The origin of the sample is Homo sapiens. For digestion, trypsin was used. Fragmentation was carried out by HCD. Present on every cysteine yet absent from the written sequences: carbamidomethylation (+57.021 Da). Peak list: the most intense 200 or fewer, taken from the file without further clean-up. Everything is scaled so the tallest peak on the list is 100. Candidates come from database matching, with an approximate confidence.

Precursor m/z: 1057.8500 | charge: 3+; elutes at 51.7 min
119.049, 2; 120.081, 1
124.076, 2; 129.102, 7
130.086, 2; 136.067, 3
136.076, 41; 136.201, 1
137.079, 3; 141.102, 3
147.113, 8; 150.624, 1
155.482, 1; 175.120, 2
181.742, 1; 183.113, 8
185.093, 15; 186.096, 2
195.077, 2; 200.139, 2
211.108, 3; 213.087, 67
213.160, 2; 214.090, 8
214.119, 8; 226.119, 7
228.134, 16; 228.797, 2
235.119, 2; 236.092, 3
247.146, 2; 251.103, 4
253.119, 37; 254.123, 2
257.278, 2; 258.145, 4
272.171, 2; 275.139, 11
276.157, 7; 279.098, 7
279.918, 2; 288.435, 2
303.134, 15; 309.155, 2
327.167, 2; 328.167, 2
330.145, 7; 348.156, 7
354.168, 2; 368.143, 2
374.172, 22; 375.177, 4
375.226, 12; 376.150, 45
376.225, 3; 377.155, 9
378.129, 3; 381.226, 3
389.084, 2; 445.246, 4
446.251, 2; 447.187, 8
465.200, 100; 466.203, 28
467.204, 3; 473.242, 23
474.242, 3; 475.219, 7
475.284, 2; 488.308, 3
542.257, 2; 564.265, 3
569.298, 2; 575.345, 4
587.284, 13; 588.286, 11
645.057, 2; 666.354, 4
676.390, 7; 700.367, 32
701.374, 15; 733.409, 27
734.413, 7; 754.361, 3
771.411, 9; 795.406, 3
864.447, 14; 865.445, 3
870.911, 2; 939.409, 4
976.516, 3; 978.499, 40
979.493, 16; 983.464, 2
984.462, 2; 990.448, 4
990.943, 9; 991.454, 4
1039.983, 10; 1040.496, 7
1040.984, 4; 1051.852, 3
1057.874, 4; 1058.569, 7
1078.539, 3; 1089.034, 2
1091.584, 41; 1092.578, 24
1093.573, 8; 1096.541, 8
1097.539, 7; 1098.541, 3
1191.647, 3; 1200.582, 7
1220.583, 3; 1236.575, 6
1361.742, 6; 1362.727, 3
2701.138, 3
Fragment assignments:
ion	m/z
Y immonium	136.076
y_10	1091.584
y_9	978.499
y_7	733.409
y_10 isotope	1092.578
y_8	864.447
y_3	375.226
y_1	147.113
y_10 2nd isotope	1093.573
y_6	676.390
y_1-18	129.102
y_7 isotope	734.413
y_2	276.157
y_5	575.345
y_2-18	258.145
y_8 isotope	865.445
y_4	488.308
p-18^3	1051.852
Y immonium isotope	137.079
b_20-17^2	1089.034
y_1-17	130.086
Leading candidate: (ac)-YVAVNLATSHPHYDEAGNVLNMGTSIVEK
Posterior probability: 0.90
Mods: acetylation on the N-terminus | Chemical formula: C139H215N37O46S | Theoretical neutral mass: 3170.5343 Da | Explained intensity: 26% | Bond coverage: 10 of 28 | Observed mass: 3170.528 Da | Residues the ladder does not order: Y1-V19